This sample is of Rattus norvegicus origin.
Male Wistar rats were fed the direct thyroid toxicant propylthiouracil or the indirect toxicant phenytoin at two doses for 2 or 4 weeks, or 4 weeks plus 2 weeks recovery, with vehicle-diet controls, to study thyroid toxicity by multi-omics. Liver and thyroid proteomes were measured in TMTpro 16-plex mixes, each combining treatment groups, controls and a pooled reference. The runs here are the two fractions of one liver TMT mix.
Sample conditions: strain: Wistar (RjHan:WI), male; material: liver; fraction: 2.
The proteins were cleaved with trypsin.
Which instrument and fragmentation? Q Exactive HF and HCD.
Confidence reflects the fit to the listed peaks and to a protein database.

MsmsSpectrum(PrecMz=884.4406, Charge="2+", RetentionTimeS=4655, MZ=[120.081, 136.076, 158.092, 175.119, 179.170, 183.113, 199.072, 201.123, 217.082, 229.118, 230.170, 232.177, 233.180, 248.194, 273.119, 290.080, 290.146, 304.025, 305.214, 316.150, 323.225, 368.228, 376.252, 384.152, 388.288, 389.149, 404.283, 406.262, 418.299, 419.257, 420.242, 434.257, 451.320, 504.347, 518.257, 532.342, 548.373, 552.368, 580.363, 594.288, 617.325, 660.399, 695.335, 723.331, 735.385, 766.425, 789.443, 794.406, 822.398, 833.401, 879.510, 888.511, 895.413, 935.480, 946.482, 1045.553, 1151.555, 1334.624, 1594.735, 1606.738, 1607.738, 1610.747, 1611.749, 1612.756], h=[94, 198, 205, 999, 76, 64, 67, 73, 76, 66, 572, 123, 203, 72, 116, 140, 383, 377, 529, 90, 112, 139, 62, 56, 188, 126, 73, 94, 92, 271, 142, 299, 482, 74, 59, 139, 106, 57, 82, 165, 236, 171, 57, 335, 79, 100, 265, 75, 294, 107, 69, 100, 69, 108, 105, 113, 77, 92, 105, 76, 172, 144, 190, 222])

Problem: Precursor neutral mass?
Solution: (m/z − 1.00728) × 2 = 1766.867 Da.

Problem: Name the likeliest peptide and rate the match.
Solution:
1. (+304.21)-EC(+57.02)EVLSEVVEDR (confidence 99%)

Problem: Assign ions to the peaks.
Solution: 158.092 y1-17, 175.119 y1, 273.119 y2-17, 290.146 y2, 305.214 cleaved tag, 316.150 int SEV, 389.149 int C(+57.02)EV, 406.262 a1, 434.257 b1, 518.257 y4, 594.288 b2, 617.325 y5, 695.335 a3, 723.331 b3, 794.406 a4, 822.398 b4, 833.401 y7, 935.480 b5, 946.482 y8, 1045.553 y9, 1151.555 b7, 1334.624 y11

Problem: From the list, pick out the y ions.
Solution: y1, y2, y4, y5, y7, y8, y9 and y11.

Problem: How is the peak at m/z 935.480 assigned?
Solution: The identity of the m/z 935.480 peak is b5: the first 5 residues (ECEVL), charge 1+.